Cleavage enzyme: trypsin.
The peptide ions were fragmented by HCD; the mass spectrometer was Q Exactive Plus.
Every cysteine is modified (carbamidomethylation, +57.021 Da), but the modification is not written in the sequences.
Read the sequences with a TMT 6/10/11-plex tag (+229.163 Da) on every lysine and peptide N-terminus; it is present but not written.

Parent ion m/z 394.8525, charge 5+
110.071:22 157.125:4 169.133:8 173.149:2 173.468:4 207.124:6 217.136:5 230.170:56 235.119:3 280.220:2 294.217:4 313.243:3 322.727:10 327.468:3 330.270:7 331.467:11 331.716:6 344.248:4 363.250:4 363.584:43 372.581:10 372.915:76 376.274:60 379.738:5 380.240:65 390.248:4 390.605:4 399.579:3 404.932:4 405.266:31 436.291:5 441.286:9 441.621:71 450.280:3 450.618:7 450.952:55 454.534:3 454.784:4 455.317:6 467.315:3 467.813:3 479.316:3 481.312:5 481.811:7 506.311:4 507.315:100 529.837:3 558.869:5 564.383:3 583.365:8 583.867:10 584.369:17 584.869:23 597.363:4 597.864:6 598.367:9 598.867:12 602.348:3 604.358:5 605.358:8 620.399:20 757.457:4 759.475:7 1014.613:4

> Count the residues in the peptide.
Peptide length = 9 residues.

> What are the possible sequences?
KGDKPHLMK (0.99)

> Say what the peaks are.
376.274 → y1
507.315 → y2
620.399 → y3
757.457 → y4
294.217 → b1^2
322.727 → b2^2
759.475 → b3
380.240 → b3^2
558.869 → b4^2
372.915 → b4^3
405.266 → b5^3
450.952 → b6^3
207.124 → PH-28 internal
235.119 → PH internal
455.317 → KP internal
110.071 → Imm-H
230.170 → tag ion

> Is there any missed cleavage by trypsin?
Yes, 1; the enzyme did not cut after K1.

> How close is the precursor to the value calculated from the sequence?
Theoretical m/z 394.8536; mass error -2.9 ppm.

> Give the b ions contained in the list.
b1, b2, b3, b4, b5 and b6.